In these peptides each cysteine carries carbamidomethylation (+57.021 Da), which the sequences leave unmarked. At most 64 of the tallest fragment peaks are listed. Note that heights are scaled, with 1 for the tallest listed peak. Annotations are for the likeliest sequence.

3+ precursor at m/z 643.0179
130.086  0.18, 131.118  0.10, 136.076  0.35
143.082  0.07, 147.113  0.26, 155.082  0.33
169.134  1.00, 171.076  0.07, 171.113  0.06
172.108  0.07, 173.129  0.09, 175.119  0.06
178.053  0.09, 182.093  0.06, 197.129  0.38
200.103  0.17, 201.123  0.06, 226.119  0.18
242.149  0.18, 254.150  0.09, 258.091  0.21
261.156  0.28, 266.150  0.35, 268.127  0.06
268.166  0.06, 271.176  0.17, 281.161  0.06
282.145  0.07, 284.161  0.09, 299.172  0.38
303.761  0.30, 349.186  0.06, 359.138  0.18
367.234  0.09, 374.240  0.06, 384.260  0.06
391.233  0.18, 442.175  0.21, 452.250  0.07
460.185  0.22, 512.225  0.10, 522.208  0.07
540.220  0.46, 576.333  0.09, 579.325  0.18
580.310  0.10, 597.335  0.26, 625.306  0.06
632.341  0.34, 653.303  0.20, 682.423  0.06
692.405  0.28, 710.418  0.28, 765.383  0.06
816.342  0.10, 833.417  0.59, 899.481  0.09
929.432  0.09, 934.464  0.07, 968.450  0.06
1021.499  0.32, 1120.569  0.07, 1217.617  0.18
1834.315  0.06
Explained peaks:
  147.113 y1
  261.156 y2
  374.240 y3
  576.333 y5
  833.417 y7
  934.464 y8
  1021.499 y9
  1120.569 y10
  1217.617 y11
  200.103 b2
  299.172 b3
  597.335 b7
  710.418 b8
  130.086 y1-NH3
  182.093 b2-H2O
  281.161 b3-H2O
  282.145 b3-NH3
  452.250 b5-NH3
  579.325 b7-H2O
  580.310 b7-NH3
  692.405 b8-H2O
  172.108 a2
  271.176 a3
  682.423 a8
  242.149 internal LGA
  266.150 internal PVS-H2O
  268.166 internal GLP
  284.161 internal PVS
  359.138 internal TPC
  367.234 internal GLPV
  460.185 internal TPCT
Candidates, best first:
- QAVLGAGLPVSTPCTTINK - 99%
Chemical formula: C83H143N23O27S
Monoisotopic mass: 1926.0244 Da
Precursor error: +3.8 ppm
Matched intensity: 49%
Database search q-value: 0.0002
Protein: Acetyl-CoA acetyltransferase, mitochondrial (ACAT1, F7CE45)
Protein positions: 106-124
Protein's organism: Equus caballus
Observed mass: 1926.032 Da
Stretches of unproven order: Q1-A2, L4-G7, P13-C14

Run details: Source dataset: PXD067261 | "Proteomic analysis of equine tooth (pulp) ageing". Sampled organism(s): Equus caballus. Experimental condition: material: dental pulp of cheek tooth; extract: guanidine hydrochloride extract. Proteolysis was carried out with trypsin. Instrument | Q Exactive HF.